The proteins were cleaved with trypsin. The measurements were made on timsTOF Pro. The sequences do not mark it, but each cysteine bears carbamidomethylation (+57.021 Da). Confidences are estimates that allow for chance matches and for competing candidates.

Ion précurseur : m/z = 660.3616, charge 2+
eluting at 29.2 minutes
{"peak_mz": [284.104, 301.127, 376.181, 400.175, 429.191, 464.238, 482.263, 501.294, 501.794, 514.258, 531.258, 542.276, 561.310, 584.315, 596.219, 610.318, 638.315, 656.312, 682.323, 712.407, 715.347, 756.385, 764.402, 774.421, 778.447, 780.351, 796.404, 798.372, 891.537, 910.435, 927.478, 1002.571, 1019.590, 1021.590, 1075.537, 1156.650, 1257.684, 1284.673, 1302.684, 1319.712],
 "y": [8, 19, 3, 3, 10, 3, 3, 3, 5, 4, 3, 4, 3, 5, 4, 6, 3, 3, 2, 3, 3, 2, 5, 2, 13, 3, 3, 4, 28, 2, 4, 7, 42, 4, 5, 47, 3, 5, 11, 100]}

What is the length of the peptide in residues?
Residue count: 11.

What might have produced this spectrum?
YHQINSALFVK - near certain, 99%

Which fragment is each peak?
778.447 (y_7), 891.537 (y_8), 1019.590 (y_9), 1156.650 (y_10), 301.127 (b_2), 429.191 (b_3), 542.276 (b_4), 656.312 (b_5), 927.478 (b_8), 464.238 (b_8²⁺), 1002.571 (y_9-NH3), 501.294 (y_9-H2O²⁺), 501.794 (y_9-NH3²⁺), 638.315 (b_5-H2O), 910.435 (b_8-NH3), 1319.712 (parent)

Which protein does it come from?
Xaa-Pro aminopeptidase (BKM63_04625, A0A1J7CPI7), residues 3 to 13; number of other genes with the same peptide: 1.